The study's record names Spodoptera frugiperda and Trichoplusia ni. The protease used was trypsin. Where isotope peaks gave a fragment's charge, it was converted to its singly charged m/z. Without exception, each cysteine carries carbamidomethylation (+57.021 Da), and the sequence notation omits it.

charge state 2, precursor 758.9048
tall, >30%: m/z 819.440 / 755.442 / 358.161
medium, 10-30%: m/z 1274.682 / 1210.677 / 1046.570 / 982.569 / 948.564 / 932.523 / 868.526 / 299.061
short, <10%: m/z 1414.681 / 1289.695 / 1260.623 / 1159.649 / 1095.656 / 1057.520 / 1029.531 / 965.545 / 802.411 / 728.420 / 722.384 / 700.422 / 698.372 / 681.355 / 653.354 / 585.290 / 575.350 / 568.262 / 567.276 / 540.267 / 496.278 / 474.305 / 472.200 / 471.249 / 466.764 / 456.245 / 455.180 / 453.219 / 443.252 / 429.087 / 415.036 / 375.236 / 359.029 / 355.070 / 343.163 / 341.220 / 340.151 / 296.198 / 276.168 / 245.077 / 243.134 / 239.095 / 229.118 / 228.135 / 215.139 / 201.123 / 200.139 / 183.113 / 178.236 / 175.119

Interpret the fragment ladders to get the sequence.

For precursor m/z 758.9048 and charge 2+: neutral mass 1515.795 Da.

The y ions, taken from the C-terminus, build up from water plus a proton (19.018):
y1 175.119: +156.101 = R
y2 276.168: +101.049 = T
y3 375.236: +99.068 = V
y4 474.305: +99.069 = V
y5 575.350: +101.045 = T
y6 722.384: +147.034 = M(+15.99)
y7 819.440: +97.056 = P
y8 932.523: +113.083 = L/I
y9 1046.570: +114.047 = N
y10 1159.649: +113.079 = L/I
y11 1274.682: +115.033 = D
MH+ minus the last y ion: 242.12 = perhaps E + L/I, or K + N, or N + Q (order unknown)

Starting from a proton (1.007), the b series reads from the N-terminus:
b2 243.134: +242.127 = perhaps E + L/I, or K + N (order unknown)
b3 358.161: +115.027 = D
b4 471.249: +113.088 = L/I
b5 585.290: +114.041 = N
b6 698.372: +113.082 = L/I

These singly charged ions give only part of the sequence: <gap 242.127>DLNLPM(+15.99)TVVTR. Each L may be isoleucine.

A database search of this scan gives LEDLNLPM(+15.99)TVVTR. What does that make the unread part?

- LE: calculated 242.127, observed 242.127
Peptide mass: 1515.797 Da (calculated).

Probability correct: 99%
Identified fragments:
y7 819.44
y7-CH4SO 755.44
b3 358.16
y9-CH4SO 982.57
y9 1046.57
y8 932.52
y8-CH4SO 868.53
y11-CH4SO 1210.68
y11 1274.68
b2 243.13
a2 215.14
b5 585.29
DLN internal 343.16
LN internal 228.14
y3 375.24
y10 1159.65
y10-CH4SO 1095.66
TV internal 201.12
b5-NH3 568.26
b6 698.37
LN-CO internal 200.14
TV-H2O internal 183.11
y5 575.35
b4 471.25
y2 276.17
a4 443.25
DLNL internal 456.25
DL internal 229.12
b5-H2O 567.28
LNL internal 341.22
y1 175.12
y6 722.38
b3-H2O 340.15
y4 474.31
ED internal 245.08
y8²⁺ 466.76
y7-NH3 802.41
b6-NH3 681.36
y9-NH3 1029.53